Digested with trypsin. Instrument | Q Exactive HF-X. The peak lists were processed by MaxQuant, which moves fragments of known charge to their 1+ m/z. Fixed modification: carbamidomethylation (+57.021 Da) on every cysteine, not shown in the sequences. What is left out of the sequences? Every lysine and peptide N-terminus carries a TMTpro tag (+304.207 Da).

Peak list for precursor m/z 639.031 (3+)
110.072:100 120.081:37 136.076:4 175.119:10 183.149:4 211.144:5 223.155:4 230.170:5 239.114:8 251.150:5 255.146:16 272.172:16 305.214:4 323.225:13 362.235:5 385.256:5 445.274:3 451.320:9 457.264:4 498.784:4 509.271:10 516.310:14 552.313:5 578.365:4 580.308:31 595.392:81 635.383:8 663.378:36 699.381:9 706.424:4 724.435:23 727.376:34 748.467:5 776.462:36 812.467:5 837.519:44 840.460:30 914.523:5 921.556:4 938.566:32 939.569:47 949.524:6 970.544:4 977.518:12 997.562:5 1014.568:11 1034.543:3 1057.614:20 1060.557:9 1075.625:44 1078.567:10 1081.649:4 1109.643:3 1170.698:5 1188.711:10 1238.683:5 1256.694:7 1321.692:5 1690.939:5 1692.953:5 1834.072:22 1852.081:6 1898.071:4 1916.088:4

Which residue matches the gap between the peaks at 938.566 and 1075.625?
The match is histidine (H): gap 137.059, residue mass 137.059.

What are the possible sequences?
#1 GM[Oxidation]AFLHTLEPLLPR [secure, 99%]

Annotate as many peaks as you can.
110.072 -> imm H; 595.392 -> y5; 837.519 -> y7; 1075.625 -> y9; 120.081 -> imm F; 663.378 -> b4-CH4SO; 776.462 -> b5-CH4SO; 727.376 -> b4; 938.566 -> y8; 580.308 -> b3; 840.460 -> b5; 724.435 -> y6; 1057.614 -> y9-H2O; 272.172 -> y2; 255.146 -> y2-NH3; 516.310 -> b3-CH4SO; 977.518 -> b6; 1014.568 -> b7-CH4SO; 509.271 -> b2; 1188.711 -> y10; 175.119 -> y1; 1078.567 -> b7; 699.381 -> a4; 1060.557 -> b7-H2O; 239.114 -> internal HT; 1256.694 -> b9-CH4SO; 949.524 -> a6; 552.313 -> a3; 251.150 -> internal LH; 211.144 -> internal PL; 812.467 -> a5; 362.235 -> b1; 1170.698 -> y10-H2O; 385.256 -> y3; 305.214 -> cleaved tag; 706.424 -> y6-H2O; 578.365 -> y5-NH3; 223.155 -> internal LH-CO; 183.149 -> internal PL-CO; 445.274 -> b2-CH4SO

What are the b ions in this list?
b1, b2, b3, b4, b5, b6 and b7.